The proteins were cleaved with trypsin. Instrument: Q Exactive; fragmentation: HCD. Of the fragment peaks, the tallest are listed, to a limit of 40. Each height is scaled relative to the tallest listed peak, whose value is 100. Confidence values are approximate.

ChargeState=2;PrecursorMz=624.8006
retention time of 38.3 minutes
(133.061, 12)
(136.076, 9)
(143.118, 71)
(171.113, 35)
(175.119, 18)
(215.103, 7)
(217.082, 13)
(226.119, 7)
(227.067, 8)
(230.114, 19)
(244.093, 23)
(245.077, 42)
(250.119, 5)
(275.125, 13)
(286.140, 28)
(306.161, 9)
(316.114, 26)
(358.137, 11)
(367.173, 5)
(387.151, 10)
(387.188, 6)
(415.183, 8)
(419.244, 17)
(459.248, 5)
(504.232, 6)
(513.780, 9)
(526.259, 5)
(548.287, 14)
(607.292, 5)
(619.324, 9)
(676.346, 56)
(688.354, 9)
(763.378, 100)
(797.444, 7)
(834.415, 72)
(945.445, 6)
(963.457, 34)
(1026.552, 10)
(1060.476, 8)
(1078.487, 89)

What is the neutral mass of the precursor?
Computed: 1247.587 Da. Method: (m/z − 1.00728) × 2.

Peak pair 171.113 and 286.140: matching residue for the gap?
The step is 115.027; aspartate (D) has residue mass 115.027 and matches it.

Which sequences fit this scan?
AVDEASGAELMR
P(correct): 99%

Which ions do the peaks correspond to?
{"143.118": "a2", "171.113": "b2", "175.119": "y1", "215.103": "VD internal", "217.082": "DE-CO internal", "227.067": "DE-H2O internal", "245.077": "DE internal", "286.140": "b3", "306.161": "y2", "316.114": "DEA internal", "387.188": "a4", "415.183": "b4", "419.244": "y3", "548.287": "y4", "619.324": "y5", "676.346": "y6", "763.378": "y7", "834.415": "y8", "945.445": "y9-H2O", "963.457": "y9", "1060.476": "y10-H2O", "1078.487": "y10"}

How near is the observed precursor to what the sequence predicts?
Error in ppm: +4.0 (calculated m/z 624.7981).

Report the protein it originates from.
Chemical-damaging agent resistance protein C (THSYN_05180, A0A2K8UGK8), residues 131 to 142.